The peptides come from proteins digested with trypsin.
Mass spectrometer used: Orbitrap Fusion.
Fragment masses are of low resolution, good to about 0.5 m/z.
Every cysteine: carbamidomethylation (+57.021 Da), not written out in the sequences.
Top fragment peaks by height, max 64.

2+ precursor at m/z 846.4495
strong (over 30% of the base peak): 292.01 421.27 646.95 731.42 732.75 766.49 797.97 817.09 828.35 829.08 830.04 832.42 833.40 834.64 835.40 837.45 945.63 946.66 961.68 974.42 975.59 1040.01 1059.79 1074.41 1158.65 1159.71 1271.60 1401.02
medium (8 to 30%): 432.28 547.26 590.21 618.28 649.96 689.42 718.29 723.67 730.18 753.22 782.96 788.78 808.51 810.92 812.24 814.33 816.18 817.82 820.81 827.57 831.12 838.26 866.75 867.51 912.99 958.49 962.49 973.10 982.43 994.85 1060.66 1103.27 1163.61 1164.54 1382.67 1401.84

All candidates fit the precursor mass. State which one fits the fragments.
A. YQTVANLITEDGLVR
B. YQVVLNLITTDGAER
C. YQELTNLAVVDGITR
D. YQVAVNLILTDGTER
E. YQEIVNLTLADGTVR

Answer E: YQEIVNLTLADGTVR. The matched b and y ions number 3 for A, 6 for B, 6 for C, 3 for D and 14 for E.

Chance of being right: 99%
Fragment matches:
* 432.28 = y_4
* 547.26 = y_5
* 618.28 = y_6
* 731.42 = y_7
* 832.42 = y_8
* 945.63 = y_9
* 1059.79 = y_10
* 1158.65 = y_11
* 1271.60 = y_12
* 1401.02 = y_13
* 292.01 = b_2
* 421.27 = b_3
* 961.68 = b_8
* 1074.41 = b_9
* 730.18 = b_6-NH3
* 837.45 = prec-H2O++
* 1060.66 = y_10 isotope
* 1159.71 = y_11 isotope
* 1401.84 = y_13 isotope